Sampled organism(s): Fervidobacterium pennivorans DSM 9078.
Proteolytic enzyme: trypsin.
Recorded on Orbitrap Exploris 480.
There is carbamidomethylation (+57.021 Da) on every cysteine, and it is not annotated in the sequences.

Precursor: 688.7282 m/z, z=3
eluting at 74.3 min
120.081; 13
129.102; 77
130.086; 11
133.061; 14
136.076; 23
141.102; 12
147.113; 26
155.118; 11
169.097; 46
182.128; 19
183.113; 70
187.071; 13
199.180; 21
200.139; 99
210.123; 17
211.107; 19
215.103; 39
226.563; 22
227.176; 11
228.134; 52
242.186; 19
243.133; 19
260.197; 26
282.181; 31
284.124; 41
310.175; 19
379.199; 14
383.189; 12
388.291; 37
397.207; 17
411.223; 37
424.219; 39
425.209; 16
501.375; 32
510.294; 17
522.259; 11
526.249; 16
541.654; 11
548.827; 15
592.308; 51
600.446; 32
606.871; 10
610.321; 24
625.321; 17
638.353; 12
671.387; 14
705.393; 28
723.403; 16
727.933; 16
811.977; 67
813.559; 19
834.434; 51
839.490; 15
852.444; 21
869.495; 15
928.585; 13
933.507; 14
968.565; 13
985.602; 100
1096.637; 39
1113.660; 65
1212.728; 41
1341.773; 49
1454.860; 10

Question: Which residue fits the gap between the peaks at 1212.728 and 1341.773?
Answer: A gap of 129.045 fits glutamate (E), residue mass 129.043.

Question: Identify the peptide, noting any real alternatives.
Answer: QVVDPAIEVQGDNVVIKLK, probability 0.99

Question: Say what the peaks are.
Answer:
- y1-H2O, 129.102
- y1-NH3, 130.086
- int. PA-CO, 141.102
- y1, 147.113
- int. PA, 169.097
- a2, 200.139
- b2-H2O, 210.123
- b2-NH3, 211.107
- int. VD, 215.103
- b2, 228.134
- y2-H2O, 242.186
- int. IE, 243.133
- y2, 260.197
- int. PAI, 282.181
- int. DPA, 284.124
- b3-NH3, 310.175
- y3, 388.291
- int. DPAI, 397.207
- int. VVDP, 411.223
- b4-H2O, 424.219
- b4-NH3, 425.209
- y4, 501.375
- int. PAIEV, 510.294
- b5-NH3, 522.259
- y10-NH3(2+), 548.827
- b6-H2O, 592.308
- y5, 600.446
- y11(2+), 606.871
- b6, 610.321
- int. PAIEVQ, 638.353
- y12(2+), 671.387
- b7-H2O, 705.393
- b7, 723.403
- y13(2+), 727.933
- y15(2+), 811.977
- y7, 813.559
- b8-H2O, 834.434
- b8, 852.444
- y16(2+), 869.495
- y8, 928.585
- b9-H2O, 933.507
- y18(2+), 968.565
- y9, 985.602
- y10-NH3, 1096.637
- y10, 1113.660
- y11, 1212.728
- y12, 1341.773
- y13, 1454.860

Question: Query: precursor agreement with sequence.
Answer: Theory gives m/z 688.7282; the error is then +0.1 ppm.

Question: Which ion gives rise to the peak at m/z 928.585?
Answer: The peak at m/z 928.585 comes from y8, that is, the last 8 residues (DNVVIKLK), charge 1+.

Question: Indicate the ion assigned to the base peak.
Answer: The peak at m/z 985.602 is assigned to y9, which represents the last 9 residues (GDNVVIKLK), charge 1+.